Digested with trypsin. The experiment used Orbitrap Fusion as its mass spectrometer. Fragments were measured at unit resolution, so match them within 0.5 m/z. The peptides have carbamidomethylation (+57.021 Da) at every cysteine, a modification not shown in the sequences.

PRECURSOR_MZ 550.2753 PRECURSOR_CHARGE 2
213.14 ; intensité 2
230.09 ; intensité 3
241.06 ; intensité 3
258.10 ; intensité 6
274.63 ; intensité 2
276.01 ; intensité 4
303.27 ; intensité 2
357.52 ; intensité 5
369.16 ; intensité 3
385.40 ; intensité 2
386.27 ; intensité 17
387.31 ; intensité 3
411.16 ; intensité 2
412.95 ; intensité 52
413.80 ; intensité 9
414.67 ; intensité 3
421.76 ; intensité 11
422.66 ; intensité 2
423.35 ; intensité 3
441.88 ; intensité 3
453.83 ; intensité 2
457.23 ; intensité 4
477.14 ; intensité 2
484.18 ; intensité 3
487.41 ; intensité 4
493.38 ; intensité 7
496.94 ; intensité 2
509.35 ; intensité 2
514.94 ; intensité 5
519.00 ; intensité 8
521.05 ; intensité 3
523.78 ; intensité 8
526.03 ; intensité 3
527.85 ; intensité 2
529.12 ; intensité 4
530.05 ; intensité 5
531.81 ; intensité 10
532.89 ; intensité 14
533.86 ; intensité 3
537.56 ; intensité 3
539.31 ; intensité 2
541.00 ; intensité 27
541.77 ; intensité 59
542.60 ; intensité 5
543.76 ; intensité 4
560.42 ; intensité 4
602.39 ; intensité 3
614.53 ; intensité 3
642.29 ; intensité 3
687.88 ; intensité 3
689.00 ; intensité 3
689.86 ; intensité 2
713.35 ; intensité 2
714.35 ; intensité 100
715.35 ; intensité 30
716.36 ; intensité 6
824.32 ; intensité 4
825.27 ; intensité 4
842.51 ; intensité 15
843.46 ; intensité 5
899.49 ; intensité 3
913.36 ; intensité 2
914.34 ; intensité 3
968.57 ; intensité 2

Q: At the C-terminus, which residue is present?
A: R, arginine.

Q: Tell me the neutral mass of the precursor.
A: Take the m/z, subtract 1.00728, multiply what remains by 2, and you get 1098.536 Da.

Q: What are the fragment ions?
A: {"276.01": "y2+", "423.35": "y3+", "560.42": "y4+", "714.35": "y6+", "842.51": "y7+", "421.76": "y7++", "913.36": "y8+", "386.27": "b3+", "369.16": "b3-NH3+", "230.09": "a2+", "412.95": "b7++ or y7-H2O++", "541.00": "precursor-H2O++", "387.31": "b3+ iso1", "715.35": "y6+ iso1", "843.46": "y7+ iso1"}

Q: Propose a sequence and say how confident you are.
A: WAQPGHFTR
How sure: very high, 99%
Competing matches: n/a